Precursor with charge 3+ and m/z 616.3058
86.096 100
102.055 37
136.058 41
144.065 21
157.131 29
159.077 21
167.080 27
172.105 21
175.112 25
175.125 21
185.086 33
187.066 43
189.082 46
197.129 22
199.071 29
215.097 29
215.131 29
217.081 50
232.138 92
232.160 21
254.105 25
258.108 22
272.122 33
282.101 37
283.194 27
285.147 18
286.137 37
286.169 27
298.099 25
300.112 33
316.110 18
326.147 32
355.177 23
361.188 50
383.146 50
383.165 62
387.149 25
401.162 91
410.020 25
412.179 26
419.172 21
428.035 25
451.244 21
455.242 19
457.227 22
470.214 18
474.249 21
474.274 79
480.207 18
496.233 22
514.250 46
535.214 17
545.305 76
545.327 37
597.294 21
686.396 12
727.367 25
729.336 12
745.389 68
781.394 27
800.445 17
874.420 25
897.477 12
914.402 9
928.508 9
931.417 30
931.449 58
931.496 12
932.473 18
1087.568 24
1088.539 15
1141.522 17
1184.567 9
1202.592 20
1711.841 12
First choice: DTTTIIDGVGEEAAIQ[Deamidated]GR
Match confidence: 0.99
Mods: deamidation on Q16; Elemental formula: C76H127N21O32; Monoisotopic mass: 1845.8956 Da; Precursor error: -0.0 ppm; Intensity explained: 40%; Cleavages seen: 9 of 17; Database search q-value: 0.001; Precursor neutral mass: 1845.896 Da; Order not shown by the fragments: D1-T2, I5-V9, E12-A13, G17-R18
Fragment matches: y2 (232.138) | y3 (361.188) | y4 (474.274) | y5 (545.305) | y7 (745.389) | y8 (874.420) | y9 (931.449) | b2 (217.081) | b4 (419.172) | y7-H2O (727.367) | y9-H2O 2+ (457.227) | y12-H2O (1184.567) | b2-H2O (199.071) | b4-H2O (401.162) | b5-H2O (514.250) | int DGV (272.122) | int GEEA (387.149) | Imm-L/I (86.096) | Imm-E (102.055)

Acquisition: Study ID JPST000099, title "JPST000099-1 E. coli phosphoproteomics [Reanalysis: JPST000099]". Sample from Escherichia coli. Conditions of this sample: extract: phosphopeptide enrichment. The digesting enzyme was trypsin. Spectra from TripleTOF 5600.